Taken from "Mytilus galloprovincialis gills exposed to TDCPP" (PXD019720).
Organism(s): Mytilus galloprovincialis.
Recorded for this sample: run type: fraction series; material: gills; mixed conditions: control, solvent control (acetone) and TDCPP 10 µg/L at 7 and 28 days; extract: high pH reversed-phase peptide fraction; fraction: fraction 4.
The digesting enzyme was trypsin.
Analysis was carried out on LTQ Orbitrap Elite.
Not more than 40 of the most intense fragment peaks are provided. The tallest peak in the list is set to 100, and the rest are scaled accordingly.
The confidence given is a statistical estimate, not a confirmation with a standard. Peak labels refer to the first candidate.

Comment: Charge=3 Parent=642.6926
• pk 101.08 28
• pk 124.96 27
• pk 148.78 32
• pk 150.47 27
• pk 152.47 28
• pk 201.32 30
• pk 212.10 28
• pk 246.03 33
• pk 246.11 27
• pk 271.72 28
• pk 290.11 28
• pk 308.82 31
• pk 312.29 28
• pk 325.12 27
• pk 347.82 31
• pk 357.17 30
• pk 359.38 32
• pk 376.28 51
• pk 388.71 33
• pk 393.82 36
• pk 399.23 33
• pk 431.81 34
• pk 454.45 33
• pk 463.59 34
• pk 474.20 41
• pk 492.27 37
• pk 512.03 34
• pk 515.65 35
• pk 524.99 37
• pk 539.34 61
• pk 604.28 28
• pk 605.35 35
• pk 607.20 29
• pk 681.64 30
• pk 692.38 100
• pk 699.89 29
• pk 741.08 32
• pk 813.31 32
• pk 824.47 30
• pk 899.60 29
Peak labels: int ALGD 357.17; y1 376.28; b2 492.27; y2 539.34; b3 605.35; b4 692.38; y5 824.47
Call: [+229.1629]-DFLSPEALGDLYK[+229.1629], 0.99
Mods: a TMT 6/10/11-plex tag on the N-terminus and a TMT 6/10/11-plex tag on K13
Precursor error: +0.4 ppm
Backbone bonds with an ion: 6 of 12
Observed mass: 1925.056 Da
Residues the ladder does not order: D1-F2, P5-L8, G9-L11